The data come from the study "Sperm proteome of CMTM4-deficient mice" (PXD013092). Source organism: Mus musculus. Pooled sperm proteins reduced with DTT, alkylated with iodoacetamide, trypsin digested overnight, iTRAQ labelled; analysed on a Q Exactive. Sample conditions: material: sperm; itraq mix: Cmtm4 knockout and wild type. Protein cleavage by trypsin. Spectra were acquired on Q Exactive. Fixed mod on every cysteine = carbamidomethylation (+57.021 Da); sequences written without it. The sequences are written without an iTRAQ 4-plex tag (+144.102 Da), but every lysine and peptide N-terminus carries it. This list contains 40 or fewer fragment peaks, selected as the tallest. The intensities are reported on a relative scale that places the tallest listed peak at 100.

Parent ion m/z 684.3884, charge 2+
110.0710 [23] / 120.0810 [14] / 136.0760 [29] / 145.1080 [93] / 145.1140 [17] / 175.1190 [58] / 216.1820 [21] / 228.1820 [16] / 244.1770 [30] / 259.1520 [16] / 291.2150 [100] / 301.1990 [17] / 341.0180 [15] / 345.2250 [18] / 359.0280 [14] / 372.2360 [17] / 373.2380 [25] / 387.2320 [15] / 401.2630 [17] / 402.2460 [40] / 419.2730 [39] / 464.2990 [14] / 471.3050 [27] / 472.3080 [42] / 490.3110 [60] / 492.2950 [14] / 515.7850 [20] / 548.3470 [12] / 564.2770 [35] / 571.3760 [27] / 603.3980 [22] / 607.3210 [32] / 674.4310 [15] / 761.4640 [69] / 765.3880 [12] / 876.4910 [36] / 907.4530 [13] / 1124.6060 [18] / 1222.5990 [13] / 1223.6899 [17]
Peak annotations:
291.2150: y1
419.2730: y2
490.3110: y3
603.3980: y4
674.4310: y5
761.4640: y6
876.4910: y7
1124.6060: y9
244.1770: b1
345.2250: b2
492.2950: b3
607.3210: b4
765.3880: b6
401.2630: y2-H2O
402.2460: y2-NH3
216.1820: a1
464.2990: a3
120.0810: imm. F
145.1080: intact tag
Possible identities:
1) VTFN(+0.98)SALAQK: 0.99
Modifications: deamidation on N4; Molecular formula: C56[13C]6H102N14[15N]2O18; Error: -5.7 ppm; Species: Mus musculus